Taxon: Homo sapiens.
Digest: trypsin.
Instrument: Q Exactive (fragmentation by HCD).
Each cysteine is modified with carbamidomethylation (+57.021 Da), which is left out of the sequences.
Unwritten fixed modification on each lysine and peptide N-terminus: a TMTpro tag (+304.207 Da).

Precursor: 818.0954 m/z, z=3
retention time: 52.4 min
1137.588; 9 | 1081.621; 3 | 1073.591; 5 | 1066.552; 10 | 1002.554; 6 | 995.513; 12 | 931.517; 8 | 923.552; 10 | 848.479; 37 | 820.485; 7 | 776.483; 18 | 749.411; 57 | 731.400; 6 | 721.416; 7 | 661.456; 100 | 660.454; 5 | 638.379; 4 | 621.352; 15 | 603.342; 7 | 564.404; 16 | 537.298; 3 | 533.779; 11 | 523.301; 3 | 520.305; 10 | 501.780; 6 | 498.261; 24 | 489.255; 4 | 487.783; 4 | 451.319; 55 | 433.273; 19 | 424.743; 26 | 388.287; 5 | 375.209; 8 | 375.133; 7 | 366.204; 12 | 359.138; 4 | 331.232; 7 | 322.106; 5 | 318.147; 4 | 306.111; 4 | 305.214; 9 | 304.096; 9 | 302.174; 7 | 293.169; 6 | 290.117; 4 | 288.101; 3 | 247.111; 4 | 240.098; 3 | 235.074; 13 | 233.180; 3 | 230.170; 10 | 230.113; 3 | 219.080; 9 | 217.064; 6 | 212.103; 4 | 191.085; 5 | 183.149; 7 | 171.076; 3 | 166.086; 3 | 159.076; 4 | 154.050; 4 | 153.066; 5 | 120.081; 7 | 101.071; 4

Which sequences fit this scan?
1) QSTQVM(+15.99)AASM(+15.99)SAFDPLK | 99%

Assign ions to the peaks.
y1 +K (451.319), y2 +L (564.404), y3 +P (661.456), y3++ (331.232), y4 +D (776.483), y5 +F (923.552), y7 +SA (1081.621), b1 +Q (433.273), b2 +S (520.305), b3 +T (621.352), b4 +Q (749.411), b5 +V (848.479), b6 +M(+15.99) (995.513), b7 +A (1066.552), b8 +A (1137.588), b3-H2O (603.342), b4-H2O (731.400), b6-CH4SO (931.517), b7-CH4SO (1002.554), b8-CH4SO (1073.591), a4 (721.416), a5 (820.485), int AS (159.076), int M(+15.99)A-CO (191.085), int TQ-H2O (212.103), int SM(+15.99)-H2O (217.064), int M(+15.99)A (219.080), int TQ (230.113), int SM(+15.99) (235.074), int VM(+15.99) (247.111), int ASM(+15.99)-H2O (288.101), int M(+15.99)AA (290.117), int SM(+15.99)S-H2O (304.096), int ASM(+15.99) (306.111), int VM(+15.99)A (318.147), int SM(+15.99)S (322.106), Imm-Q (101.071), Imm-F (120.081), tag ion (305.214)

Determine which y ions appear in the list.
y1, y2, y3, y4, y5 and y7.

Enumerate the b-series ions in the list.
b1, b2, b3, b4, b5, b6, b7 and b8.

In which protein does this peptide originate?
Protein TFG (TFG, Q92734), residues 156 to 172.